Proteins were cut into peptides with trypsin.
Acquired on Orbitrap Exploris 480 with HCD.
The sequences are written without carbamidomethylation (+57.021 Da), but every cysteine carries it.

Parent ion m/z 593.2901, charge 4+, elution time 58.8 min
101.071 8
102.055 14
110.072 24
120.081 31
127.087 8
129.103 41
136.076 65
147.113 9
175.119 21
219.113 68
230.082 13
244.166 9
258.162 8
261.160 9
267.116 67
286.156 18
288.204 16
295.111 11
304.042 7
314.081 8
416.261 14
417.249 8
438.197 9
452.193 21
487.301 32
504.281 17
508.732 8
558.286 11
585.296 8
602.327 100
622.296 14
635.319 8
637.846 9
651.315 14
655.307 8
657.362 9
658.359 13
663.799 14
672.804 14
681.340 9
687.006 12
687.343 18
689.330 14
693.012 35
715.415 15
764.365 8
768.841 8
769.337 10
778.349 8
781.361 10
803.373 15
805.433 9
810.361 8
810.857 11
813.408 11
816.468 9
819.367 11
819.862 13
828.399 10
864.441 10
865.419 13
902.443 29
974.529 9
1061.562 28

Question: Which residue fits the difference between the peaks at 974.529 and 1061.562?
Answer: Difference 87.033, in line with serine (S) (residue mass 87.032).

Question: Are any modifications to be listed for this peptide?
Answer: Yes, the following: oxidation on M7.

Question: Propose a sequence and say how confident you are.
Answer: YMPNHAM[+15.9949]TPHISGTTIDAQLR [firm]

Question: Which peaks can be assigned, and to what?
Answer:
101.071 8 imm Q
102.055 14 ?
110.072 24 imm H
120.081 31 ?
127.087 8 ?
129.103 41 ?
136.076 65 imm Y
147.113 9 ?
175.119 21 y1
219.113 68 ?
230.082 13 ?
244.166 9 ?
258.162 8 ?
261.160 9 ?
267.116 67 a2
286.156 18 ?
288.204 16 y2
295.111 11 b2
304.042 7 ?
314.081 8 ?
416.261 14 y3
417.249 8 ?
438.197 9 ?
452.193 21 ?
487.301 32 y4
504.281 17 ?
508.732 8 ?
558.286 11 ?
585.296 8 y5-NH3
602.327 100 y5
622.296 14 ?
635.319 8 ?
637.846 9 ?
651.315 14 ?
655.307 8 ?
657.362 9 ?
658.359 13 ?
663.799 14 ?
672.804 14 ?
681.340 9 ?
687.006 12 ?
687.343 18 ?
689.330 14 ?
693.012 35 ?
715.415 15 y6
764.365 8 ?
768.841 8 b14-H2O 2+
769.337 10 b14-NH3 2+
778.349 8 ?
781.361 10 ?
803.373 15 ?
805.433 9 ?
810.361 8 ?
810.857 11 ?
813.408 11 ?
816.468 9 y7
819.367 11 b15-H2O 2+
819.862 13 b15-NH3 2+
828.399 10 ?
864.441 10 y16 2+
865.419 13 ?
902.443 29 ?
974.529 9 y9
1061.562 28 y10

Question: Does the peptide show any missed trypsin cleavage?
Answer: None were missed.